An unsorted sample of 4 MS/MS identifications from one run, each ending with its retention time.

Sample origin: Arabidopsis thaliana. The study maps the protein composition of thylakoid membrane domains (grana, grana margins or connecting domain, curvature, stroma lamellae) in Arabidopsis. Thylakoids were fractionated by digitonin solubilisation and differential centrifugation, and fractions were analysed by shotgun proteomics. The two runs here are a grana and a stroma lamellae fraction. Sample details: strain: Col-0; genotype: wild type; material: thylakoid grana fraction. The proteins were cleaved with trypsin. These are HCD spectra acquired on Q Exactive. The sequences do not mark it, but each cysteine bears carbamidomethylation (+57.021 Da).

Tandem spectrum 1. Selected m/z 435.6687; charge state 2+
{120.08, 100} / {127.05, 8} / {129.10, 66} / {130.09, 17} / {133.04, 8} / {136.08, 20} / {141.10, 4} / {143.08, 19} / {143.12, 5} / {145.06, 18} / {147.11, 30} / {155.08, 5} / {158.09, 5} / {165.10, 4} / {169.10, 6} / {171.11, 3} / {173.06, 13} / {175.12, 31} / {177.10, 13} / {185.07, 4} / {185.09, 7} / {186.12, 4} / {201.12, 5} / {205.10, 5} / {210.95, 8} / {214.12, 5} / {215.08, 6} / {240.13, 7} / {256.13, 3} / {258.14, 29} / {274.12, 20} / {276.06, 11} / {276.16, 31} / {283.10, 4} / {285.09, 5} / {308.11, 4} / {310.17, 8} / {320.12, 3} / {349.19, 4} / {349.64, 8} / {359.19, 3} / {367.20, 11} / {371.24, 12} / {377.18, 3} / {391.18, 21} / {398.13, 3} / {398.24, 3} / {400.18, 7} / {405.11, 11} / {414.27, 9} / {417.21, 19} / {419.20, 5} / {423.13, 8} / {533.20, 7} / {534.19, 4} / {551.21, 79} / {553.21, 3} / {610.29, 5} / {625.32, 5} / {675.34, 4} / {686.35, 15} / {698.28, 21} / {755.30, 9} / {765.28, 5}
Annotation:
147.11 → y1
276.16 → y2
391.18 → y3
551.21 → y4
698.28 → y5
349.64 → y5++
755.30 → y6
173.06 → b2
320.12 → b3
129.10 → y1-H2O
130.09 → y1-NH3
258.14 → y2-H2O
533.20 → y4-H2O
534.19 → y4-NH3
145.06 → a2
177.10 → GF-CO internal
205.10 → GF internal
276.06 → CD internal
308.11 → FC internal
405.11 → CDE internal
423.13 → FCD internal
120.08 → F immonium
133.04 → C(cam) immonium
Match: DGFCDEK
Estimated confidence: 99%
Not ruled out: none found
RT (min): 10.2

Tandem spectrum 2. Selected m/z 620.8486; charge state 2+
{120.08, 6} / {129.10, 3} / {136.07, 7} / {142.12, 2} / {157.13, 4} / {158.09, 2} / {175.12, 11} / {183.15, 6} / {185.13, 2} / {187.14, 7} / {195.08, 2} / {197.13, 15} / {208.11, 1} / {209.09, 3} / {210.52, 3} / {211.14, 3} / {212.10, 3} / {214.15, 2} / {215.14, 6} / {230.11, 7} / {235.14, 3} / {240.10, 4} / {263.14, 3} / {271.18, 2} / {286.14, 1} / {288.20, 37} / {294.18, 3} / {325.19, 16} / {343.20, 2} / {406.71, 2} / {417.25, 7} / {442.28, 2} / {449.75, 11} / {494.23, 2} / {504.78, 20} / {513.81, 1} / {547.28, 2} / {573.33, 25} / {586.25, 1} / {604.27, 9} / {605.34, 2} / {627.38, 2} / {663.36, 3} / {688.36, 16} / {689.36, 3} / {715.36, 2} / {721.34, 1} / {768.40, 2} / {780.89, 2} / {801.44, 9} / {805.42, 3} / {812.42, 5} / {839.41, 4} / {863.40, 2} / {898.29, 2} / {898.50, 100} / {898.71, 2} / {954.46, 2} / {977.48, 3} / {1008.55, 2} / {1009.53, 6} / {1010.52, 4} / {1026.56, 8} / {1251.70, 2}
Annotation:
175.12 → y1
288.20 → y2
417.25 → y3
573.33 → y5
688.36 → y6
801.44 → y7
898.50 → y8
449.75 → y8++
1026.56 → y9
215.14 → b2
343.20 → b3
158.09 → y1-NH3
271.18 → y2-NH3
1008.55 → y9-H2O
1009.53 → y9-NH3
504.78 → y9-H2O++
197.13 → b2-H2O
325.19 → b3-H2O
187.14 → a2
183.15 → PL-CO internal
211.14 → PL internal
212.10 → TQ-H2O internal
230.11 → TQ internal
286.14 → LDG internal
Match: ITQPLDGVEIR
Estimated confidence: 99%
Not ruled out: none found
RT (min): 30.5

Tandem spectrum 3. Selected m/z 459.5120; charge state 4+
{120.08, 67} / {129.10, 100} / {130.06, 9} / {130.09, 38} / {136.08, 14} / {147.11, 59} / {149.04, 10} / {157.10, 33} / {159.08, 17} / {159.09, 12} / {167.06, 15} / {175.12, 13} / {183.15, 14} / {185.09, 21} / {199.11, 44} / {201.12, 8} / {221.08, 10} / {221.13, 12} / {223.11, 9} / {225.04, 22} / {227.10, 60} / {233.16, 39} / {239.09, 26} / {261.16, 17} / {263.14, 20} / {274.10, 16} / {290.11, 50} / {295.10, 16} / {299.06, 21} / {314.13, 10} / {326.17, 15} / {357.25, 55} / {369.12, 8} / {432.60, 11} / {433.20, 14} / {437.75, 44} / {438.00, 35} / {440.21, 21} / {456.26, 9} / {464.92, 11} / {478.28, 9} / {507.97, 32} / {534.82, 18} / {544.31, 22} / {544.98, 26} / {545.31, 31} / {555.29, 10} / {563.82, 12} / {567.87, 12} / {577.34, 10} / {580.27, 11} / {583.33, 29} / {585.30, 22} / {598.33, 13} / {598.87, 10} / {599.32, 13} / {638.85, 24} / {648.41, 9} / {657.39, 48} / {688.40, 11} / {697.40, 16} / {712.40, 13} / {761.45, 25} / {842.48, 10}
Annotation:
147.11 → y1
357.25 → y3
842.48 → y7
478.28 → y8++
534.82 → y9++
598.87 → y10++
648.41 → y11++
432.60 → y11+++
761.45 → y13++
507.97 → y13+++
583.33 → y15+++
437.75 → y15++++
185.09 → b2
314.13 → b3
129.10 → y1-H2O
130.09 → y1-NH3
157.10 → a2
326.17 → PEV internal
438.00 → y15++++ 13C
Match: SPEPEVKILVDRDPIK
Estimated confidence: 99%
Not ruled out: none found
RT (min): 32.6

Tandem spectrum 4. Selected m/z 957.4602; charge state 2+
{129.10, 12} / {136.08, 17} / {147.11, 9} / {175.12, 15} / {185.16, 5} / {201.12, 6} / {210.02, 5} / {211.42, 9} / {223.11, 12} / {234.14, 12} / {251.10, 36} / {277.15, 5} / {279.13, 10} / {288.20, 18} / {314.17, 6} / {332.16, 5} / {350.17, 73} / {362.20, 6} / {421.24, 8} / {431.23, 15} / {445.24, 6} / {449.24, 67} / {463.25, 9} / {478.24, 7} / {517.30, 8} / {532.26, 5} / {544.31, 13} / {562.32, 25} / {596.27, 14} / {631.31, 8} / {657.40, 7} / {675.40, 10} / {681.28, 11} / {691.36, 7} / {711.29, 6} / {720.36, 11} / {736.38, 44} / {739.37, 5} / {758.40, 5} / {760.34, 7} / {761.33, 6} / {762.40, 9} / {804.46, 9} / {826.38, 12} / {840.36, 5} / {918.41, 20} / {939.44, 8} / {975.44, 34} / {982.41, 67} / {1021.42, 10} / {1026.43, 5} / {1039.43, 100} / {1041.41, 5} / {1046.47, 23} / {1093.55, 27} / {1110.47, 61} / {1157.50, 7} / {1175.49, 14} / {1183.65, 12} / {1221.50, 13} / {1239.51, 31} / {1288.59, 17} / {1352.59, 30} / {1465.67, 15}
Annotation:
147.11 → y1
234.14 → y2
362.20 → y3
596.27 → y5
711.29 → y6
982.41 → y9
1039.43 → y10
1110.47 → y11
1239.51 → y12
1352.59 → y13
251.10 → b2
350.17 → b3
449.24 → b4
562.32 → b5
675.40 → b6
804.46 → b7
1465.67 → b14
129.10 → y1-H2O
918.41 → y9-CH4SO
975.44 → y10-CH4SO
1021.42 → y10-H2O
1046.47 → y11-CH4SO
1221.50 → y12-H2O
1288.59 → y13-CH4SO
332.16 → b3-H2O
431.23 → b4-H2O
544.31 → b5-H2O
657.40 → b6-H2O
223.11 → a2
421.24 → a4
314.17 → LEA internal
136.08 → Y immonium
Match: SYVVILEAGPSSDM[Oxidation]SQSK
Estimated confidence: 99%
Not ruled out: none found
RT (min): 33.1